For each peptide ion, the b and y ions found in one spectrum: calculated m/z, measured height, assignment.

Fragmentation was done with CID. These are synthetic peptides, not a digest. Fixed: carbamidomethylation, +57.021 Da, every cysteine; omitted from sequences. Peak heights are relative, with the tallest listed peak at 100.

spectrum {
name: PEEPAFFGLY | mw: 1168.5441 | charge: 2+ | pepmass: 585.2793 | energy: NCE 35
(182.081,5) [y1+], (227.103,1) [b2+], (295.165,2) [y2+], (352.187,7) [y3+], (356.145,6) [b3+], (453.198,1) [b4+], (499.255,72) [y4+], (524.235,5) [b5+], (646.324,4) [y5+], (671.304,100) [b6+]
(717.361,1) [y6+], (814.413,9) [y7+], (818.372,19) [b7+], (875.393,12) [b8+], (943.456,1) [y8+], (988.477,19) [b9+]
}

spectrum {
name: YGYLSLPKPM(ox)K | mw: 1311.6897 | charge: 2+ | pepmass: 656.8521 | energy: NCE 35
(221.092,3) [b2+], (294.148,1) [y2+], (308.678,1) [y5++], (365.220,1) [y6++], (384.155,33) [b3+], (391.201,20) [y3+], (408.736,4) [y7++], (465.278,7) [y8++], (497.239,7) [b4+], (510.282,1) [b9++]
(519.296,4) [y4+], (546.810,17) [y9++], (575.320,11) [y10++], (584.271,9) [b5+], (616.349,100) [y5+], (697.356,11) [b6+], (729.433,28) [y6+], (794.408,1) [b7+], (816.465,72) [y7+], (922.503,4) [b8+]
(929.549,19) [y8+], (1019.556,1) [b9+], (1092.612,1) [y9+], (1149.634,1) [y10+], (1166.591,4) [b10+]
}

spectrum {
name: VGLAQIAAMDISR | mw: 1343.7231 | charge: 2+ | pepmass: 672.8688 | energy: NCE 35
(262.151,7) [y2+], (270.181,4) [b3+], (341.218,8) [b4+], (375.235,7) [y3+], (382.192,1) [y7++], (469.277,13) [b5+], (490.262,23) [y4+], (502.763,2) [y9++], (538.282,5) [y10++], (582.361,36) [b6+]
(594.824,5) [y11++], (621.302,29) [y5+], (623.335,2) [y12++], (653.398,23) [b7+], (692.340,51) [y6+], (724.435,13) [b8+], (763.377,100) [y7+], (855.476,14) [b9+], (876.461,50) [y8+], (970.503,6) [b10+]
(1004.519,34) [y9+], (1075.556,14) [y10+], (1083.587,34) [b11+], (1170.619,3) [b12+], (1188.641,1) [y11+], (1245.662,1) [y12+]
}

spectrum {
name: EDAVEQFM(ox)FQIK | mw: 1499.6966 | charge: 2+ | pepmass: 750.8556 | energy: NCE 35
(245.077,2) [b2+], (260.197,6) [y2+], (316.114,11) [b3+], (388.255,9) [y3+], (415.182,11) [b4+], (415.217,11) [y6++], (479.247,1) [y7++], (535.324,36) [y4+], (543.768,15) [y8++], (544.225,15) [b5+]
(593.302,11) [y9++], (628.821,15) [y10++], (672.284,9) [b6+], (682.359,37) [y5+], (686.334,4) [y11++], (819.352,11) [b7+], (829.428,55) [y6+], (957.486,51) [y7+], (966.387,11) [b8+], (1086.529,100) [y8+]
(1113.456,8) [b9+], (1185.597,10) [y9+], (1241.514,9) [b10+], (1256.634,4) [y10+], (1354.598,18) [b11+], (1371.661,1) [y11+]
}

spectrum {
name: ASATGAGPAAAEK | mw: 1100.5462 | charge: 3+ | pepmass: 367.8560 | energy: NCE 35
(147.113,2) [y1+], (159.076,6) [b2+], (174.100,2) [y3++], (209.618,16) [y4++], (230.114,2) [b3+], (245.137,3) [y5++], (276.155,6) [y2+], (293.663,100) [y6++], (322.174,59) [y7++], (331.161,3) [b4+]
(347.193,43) [y3+], (357.693,7) [y8++], (386.203,10) [y9++], (388.183,2) [b5+], (418.230,40) [y4+], (436.727,6) [y10++], (459.220,5) [b6+], (472.246,5) [y11++], (489.267,19) [y5+], (516.241,9) [b7+]
(586.320,20) [y6+], (643.341,2) [y7+], (684.331,2) [b9+], (771.400,1) [y9+]
}

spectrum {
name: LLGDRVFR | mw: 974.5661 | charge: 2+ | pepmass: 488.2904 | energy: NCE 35
(175.119,20) [y1+], (227.175,8) [b2+], (278.166,1) [b5++], (284.197,3) [b3+], (289.182,100) [y4++], (322.187,8) [y2+], (346.696,4) [y5++], (375.206,14) [y6++], (399.224,4) [b4+], (401.235,5) [b7++]
(421.256,12) [y3+], (431.748,18) [y7++], (555.325,7) [b5+], (577.357,7) [y4+], (654.393,5) [b6+], (692.384,3) [y5+], (749.405,8) [y6+], (801.462,30) [b7+], (862.489,1) [y7+]
}

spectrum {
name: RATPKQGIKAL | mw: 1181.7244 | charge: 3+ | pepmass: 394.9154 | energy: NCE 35
(114.576,1) [b2++], (132.102,13) [y1+], (165.100,1) [b3++], (166.121,1) [y3++], (203.139,20) [y2+], (213.627,1) [b4++], (228.146,12) [b2+], (251.173,1) [y5++], (277.674,13) [b5++], (315.203,18) [y6++]
(329.193,62) [b3+], (331.234,21) [y3+], (341.703,25) [b6++], (370.214,17) [b7++], (426.246,9) [b4+], (426.756,9) [b8++], (427.777,4) [y8++], (444.318,10) [y4+], (478.300,1) [y9++], (490.804,58) [b9++]
(501.340,57) [y5+], (513.819,5) [y10++], (526.322,38) [b10++], (554.341,100) [b5+], (629.398,16) [y6+], (682.399,1) [b6+], (739.421,1) [b7+], (757.493,1) [y7+], (852.505,5) [b8+], (854.546,1) [y8+]
(955.594,1) [y9+], (1026.631,1) [y10+]
}

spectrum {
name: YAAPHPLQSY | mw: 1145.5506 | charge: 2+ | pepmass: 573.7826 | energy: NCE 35
(182.081,19) [y1+], (235.108,59) [b2+], (269.113,63) [y2+], (270.632,1) [b5++], (306.145,27) [b3+], (397.172,34) [y3+], (403.198,1) [b4+], (421.214,1) [y7++], (439.730,9) [b8++], (456.732,22) [y8++]
(483.246,43) [b9++], (492.251,11) [y9++], (510.256,1) [y4+], (540.257,56) [b5+], (607.309,50) [y5+], (637.309,3) [b6+], (744.367,7) [y6+], (750.393,39) [b7+], (841.420,79) [y7+], (878.452,100) [b8+]
(912.457,94) [y8+], (965.484,31) [b9+], (983.495,14) [y9+]
}

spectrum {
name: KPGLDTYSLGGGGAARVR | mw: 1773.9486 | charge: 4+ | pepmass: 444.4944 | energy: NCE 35
(175.119,1) [y1+], (191.459,1) [y5+++], (210.466,1) [y6+++], (226.155,1) [b2+], (248.481,1) [y8+++], (251.166,1) [y4++], (256.147,1) [b5++], (267.488,1) [y9+++], (274.187,1) [y2+], (286.685,1) [y5++]
(305.182,6) [y10+++], (306.671,1) [b6++], (315.196,1) [y6++], (334.193,8) [y11+++], (343.706,3) [y7++], (372.217,17) [y8++], (388.203,6) [b7++], (388.548,6) [y12+++], (396.261,1) [b4+], (400.728,100) [y9++]
(430.288,2) [y3+], (431.719,5) [b8++], (457.270,11) [y10++], (460.572,1) [y14+++], (488.261,24) [b9++], (498.267,1) [y15+++], (500.786,16) [y11++], (501.263,10) [b16+++], (501.326,10) [y4+], (511.287,2) [b5+]
(516.772,7) [b10++], (517.274,7) [y16+++], (534.286,1) [b17+++], (545.282,2) [b11++], (549.625,1) [y17+++], (572.363,1) [y5+], (573.793,1) [b12++], (582.318,1) [y12++], (612.335,2) [b6+], (629.384,1) [y6+]
(632.841,1) [y13++], (690.355,1) [y14++], (743.427,1) [y8+], (751.392,1) [b16++], (775.398,3) [b7+], (775.408,3) [y16++], (800.449,1) [y9+], (862.430,2) [b8+], (975.515,1) [b9+], (1032.536,1) [b10+]
}